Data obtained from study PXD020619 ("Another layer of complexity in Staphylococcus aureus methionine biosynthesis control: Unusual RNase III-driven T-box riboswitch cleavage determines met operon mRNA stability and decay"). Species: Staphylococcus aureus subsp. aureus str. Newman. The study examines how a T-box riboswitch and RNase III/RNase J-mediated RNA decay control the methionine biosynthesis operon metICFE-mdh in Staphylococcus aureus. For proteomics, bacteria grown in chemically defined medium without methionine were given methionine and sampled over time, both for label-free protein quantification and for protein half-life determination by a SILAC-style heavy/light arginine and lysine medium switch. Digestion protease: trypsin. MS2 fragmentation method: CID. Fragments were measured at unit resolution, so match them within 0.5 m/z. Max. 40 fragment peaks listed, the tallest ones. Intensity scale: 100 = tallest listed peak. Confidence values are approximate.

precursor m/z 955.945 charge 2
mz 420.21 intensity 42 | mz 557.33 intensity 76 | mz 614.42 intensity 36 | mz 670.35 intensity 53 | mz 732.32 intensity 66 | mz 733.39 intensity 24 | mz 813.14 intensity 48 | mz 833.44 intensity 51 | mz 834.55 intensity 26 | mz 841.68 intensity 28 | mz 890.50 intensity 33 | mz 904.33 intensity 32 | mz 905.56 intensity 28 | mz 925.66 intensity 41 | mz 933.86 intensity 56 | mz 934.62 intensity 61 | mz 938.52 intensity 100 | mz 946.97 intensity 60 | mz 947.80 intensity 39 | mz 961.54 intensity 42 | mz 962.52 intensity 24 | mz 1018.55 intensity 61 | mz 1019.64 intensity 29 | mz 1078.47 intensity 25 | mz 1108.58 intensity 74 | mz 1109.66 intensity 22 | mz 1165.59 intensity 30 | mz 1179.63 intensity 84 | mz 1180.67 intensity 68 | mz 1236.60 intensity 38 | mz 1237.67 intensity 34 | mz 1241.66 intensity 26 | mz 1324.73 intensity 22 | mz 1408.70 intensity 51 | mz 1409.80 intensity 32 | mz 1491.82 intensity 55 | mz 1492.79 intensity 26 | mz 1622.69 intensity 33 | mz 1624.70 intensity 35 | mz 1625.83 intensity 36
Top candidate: [Carbamidomethyl]-TKTDNDAFGAYLHMGGR
Estimated probability: 0.40
Other contenders: TK[Carbamidomethyl]TDNDAFGAYLHMGGR, probability 0.30
Positional isomers that this scan does not fully resolve.
Assignments for the first candidate:
m/z 420.21: y4
m/z 557.33: y5
m/z 670.35: y6
m/z 732.32: b6
m/z 733.39: b6 M+1
m/z 813.14: y15²⁺
m/z 833.44: y7
m/z 834.55: y7 M+1
m/z 904.33: y8
m/z 946.97: p-H2O²⁺
m/z 961.54: y9
m/z 962.52: y9 M+1
m/z 1078.47: b10
m/z 1108.58: y10
m/z 1109.66: y10 M+1
m/z 1179.63: y11
m/z 1180.67: y11 M+1
m/z 1241.66: b11
m/z 1408.70: y13
m/z 1409.80: y13 M+1
m/z 1491.82: b13
m/z 1492.79: b13 M+1
m/z 1622.69: b14
m/z 1624.70: y15
m/z 1625.83: y15 M+1